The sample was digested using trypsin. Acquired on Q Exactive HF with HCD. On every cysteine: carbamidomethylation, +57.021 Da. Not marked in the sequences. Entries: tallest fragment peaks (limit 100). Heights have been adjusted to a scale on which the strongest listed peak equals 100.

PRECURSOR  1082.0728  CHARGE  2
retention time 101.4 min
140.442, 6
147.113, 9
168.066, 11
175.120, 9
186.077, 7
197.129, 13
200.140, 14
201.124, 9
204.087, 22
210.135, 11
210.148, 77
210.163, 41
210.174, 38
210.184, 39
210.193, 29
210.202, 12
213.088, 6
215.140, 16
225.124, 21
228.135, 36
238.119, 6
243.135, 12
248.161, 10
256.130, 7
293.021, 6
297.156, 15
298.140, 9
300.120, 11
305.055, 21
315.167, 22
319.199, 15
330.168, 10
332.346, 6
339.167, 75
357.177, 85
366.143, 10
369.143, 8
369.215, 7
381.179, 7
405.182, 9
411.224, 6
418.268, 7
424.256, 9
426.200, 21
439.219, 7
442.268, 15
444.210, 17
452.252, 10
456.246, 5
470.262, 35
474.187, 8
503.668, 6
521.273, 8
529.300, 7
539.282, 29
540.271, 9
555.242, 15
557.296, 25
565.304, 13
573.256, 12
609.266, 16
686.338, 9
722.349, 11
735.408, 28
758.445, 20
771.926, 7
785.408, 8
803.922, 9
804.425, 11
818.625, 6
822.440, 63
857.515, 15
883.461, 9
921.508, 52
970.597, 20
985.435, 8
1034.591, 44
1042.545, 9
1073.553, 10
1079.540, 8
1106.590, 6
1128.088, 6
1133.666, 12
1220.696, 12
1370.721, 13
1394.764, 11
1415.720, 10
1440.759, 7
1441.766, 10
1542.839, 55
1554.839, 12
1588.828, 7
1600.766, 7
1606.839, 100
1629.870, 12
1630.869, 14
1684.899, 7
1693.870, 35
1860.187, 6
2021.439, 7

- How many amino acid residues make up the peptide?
  The peptide has 21 residues.

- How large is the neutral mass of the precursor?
  2162.131 Da = 2 × (m/z − 1.00728).

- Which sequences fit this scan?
  * EINLSPDSSSVIVSGLM[Oxidation]VATK (confidence 90%)

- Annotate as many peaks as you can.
  147.11 y1; 248.16 y2; 319.20 y3; 418.27 y4; 565.30 y5; 735.41 y7; 822.44 y8; 921.51 y9; 1034.59 y10; 1133.67 y11; 1220.70 y12; 1394.76 y14; 1606.84 y16; 803.92 y16^2; 1693.87 y17; 243.14 b2; 357.18 b3; 470.26 b4; 557.30 b5; 758.45 y8-CH4SO; 804.43 y8-H2O; 857.52 y9-CH4SO; 970.60 y10-CH4SO; 1542.84 y16-CH4SO; 1588.83 y16-H2O; 771.93 y16-CH4SO^2; 1629.87 y17-CH4SO; 225.12 b2-H2O; 339.17 b3-H2O; 452.25 b4-H2O; 539.28 b5-H2O; 540.27 b5-NH3; 215.14 a2; 442.27 a4; 529.30 a5; 1073.55 precursor-NH3^2; 200.14 int. IN-CO; 201.12 int. LS; 213.09 int. PD; 228.14 int. IN; 297.16 int. NLS-H2O; 300.12 int. SPD; 315.17 int. NLS; 405.18 int. SGLM[Oxidation]; 474.19 int. PDSSS; 573.26 int. PDSSSV; 1630.87 y17-CH4SO iso1

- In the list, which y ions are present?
  y1, y2, y3, y4, y5, y7, y8, y9, y10, y11, y12, y14, y16 and y17.